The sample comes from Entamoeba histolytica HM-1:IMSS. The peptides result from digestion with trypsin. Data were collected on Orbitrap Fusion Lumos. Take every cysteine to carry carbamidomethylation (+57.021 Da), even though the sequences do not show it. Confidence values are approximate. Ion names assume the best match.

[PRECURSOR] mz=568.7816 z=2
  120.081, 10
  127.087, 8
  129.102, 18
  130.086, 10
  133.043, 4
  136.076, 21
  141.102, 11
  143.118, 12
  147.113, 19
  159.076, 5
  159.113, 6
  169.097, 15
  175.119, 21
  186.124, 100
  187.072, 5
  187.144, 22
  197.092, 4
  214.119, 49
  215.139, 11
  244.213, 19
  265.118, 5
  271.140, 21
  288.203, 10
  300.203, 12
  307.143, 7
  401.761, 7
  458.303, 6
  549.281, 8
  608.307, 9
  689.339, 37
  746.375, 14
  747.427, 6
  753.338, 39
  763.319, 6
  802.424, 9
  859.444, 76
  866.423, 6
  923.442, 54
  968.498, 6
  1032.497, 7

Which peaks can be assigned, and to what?
y1 +R = 175.119, y2 +I = 288.203, y4 +CT = 549.281, y6 +GM(ox) = 753.338, y7 +I = 866.423, y8 +G = 923.442, b2 +NV = 214.119, b3 +G = 271.140, y6-64 = 689.339, y7-64 = 802.424, y8-64 = 859.444, b2-17 = 197.092, a2 = 186.124, internal TI-28 = 187.144, internal TI = 215.139, C(cam) immonium = 133.043

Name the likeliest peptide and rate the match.
NVGIGM(ox)CTIR (secure, 99%)

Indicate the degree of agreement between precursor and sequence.
Computed m/z 568.7812, giving +0.7 ppm error.

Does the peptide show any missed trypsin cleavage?
No missed cleavages.